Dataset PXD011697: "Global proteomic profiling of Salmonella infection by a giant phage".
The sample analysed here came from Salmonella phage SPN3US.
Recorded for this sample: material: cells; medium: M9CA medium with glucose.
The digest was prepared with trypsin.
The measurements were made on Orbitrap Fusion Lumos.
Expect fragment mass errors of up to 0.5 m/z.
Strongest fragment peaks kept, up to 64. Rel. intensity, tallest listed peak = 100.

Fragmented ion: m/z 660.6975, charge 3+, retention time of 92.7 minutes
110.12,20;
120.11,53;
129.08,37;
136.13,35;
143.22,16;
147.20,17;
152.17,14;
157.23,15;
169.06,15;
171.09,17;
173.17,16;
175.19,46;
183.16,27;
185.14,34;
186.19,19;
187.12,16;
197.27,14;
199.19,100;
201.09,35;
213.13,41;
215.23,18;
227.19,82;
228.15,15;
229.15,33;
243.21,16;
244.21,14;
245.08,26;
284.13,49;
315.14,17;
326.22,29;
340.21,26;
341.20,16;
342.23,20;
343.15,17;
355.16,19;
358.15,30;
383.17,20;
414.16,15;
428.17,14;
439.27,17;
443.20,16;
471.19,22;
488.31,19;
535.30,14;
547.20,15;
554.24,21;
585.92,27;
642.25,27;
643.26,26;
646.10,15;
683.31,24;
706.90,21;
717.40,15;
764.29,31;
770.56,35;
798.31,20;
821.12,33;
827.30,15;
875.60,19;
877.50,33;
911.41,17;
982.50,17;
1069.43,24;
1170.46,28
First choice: ILLLDEITSALDEHNKR
Match confidence: secure
Mods: none; Elemental formula: C86H146N24O29; Monoisotopic mass: 1979.0688 Da; Precursor mass error: +1.0 ppm; Bonds covered: 13 of 16; Observed mass: 1979.071 Da; Order not fixed by the main ion series: T8-S9, H14-N15
Interpreted peaks:
  199.19 a2
  227.19 b2
  175.19 y1
  877.50 y15^2
  821.12 y14^2
  764.29 y13^2
  1170.46 y10
  642.25 y11^2
  585.92 y10^2
  340.21 b3
  683.31 y5
  1069.43 y9 or b10
  554.24 y4
  706.90 y12^2
  798.31 y6
  342.23 y5^2
  110.12 immonium H
  911.41 y7
  982.50 y8
  535.30 y9^2 or b10^2
  152.17 y2^2